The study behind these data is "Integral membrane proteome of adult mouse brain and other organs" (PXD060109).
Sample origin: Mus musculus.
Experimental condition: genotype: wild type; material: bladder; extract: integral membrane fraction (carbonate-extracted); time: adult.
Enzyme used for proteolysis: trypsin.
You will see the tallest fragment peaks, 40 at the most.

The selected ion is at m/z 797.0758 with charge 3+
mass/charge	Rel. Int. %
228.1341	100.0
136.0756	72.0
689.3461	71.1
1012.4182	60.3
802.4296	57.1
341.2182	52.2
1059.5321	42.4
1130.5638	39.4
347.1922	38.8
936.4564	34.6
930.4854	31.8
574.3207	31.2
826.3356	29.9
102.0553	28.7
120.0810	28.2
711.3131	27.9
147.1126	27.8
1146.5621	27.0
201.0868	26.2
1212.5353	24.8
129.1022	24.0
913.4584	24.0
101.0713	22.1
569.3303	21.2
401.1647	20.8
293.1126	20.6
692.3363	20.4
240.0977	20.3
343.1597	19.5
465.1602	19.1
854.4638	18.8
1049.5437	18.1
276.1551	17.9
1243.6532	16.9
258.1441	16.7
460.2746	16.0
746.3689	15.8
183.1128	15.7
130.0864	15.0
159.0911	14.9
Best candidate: LNLLDLD[Carbamidomethyl]YELAEQLDNIAEK (likely)
Measured neutral mass: 2388.206 Da
What each peak is:
101.0713	immonium Q
102.0553	immonium E
129.1022	y1-H2O
130.0864	y1-NH3
136.0756	immonium Y
147.1126	y1
201.0868	internal AE
228.1341	b2
258.1441	y2-H2O
276.1551	y2
293.1126	internal YE
341.2182	b3
343.1597	internal LDN
347.1922	y3
401.1647	internal DLD[Carbamidomethyl]
460.2746	y4
465.1602	internal D[Carbamidomethyl]YE
569.3303	b5
574.3207	y5
689.3461	y6
802.4296	y7
854.4638	b7
913.4584	y8-NH3
930.4854	y8
1059.5321	y9
1130.5638	y10
1146.5621	b9
1243.6532	y11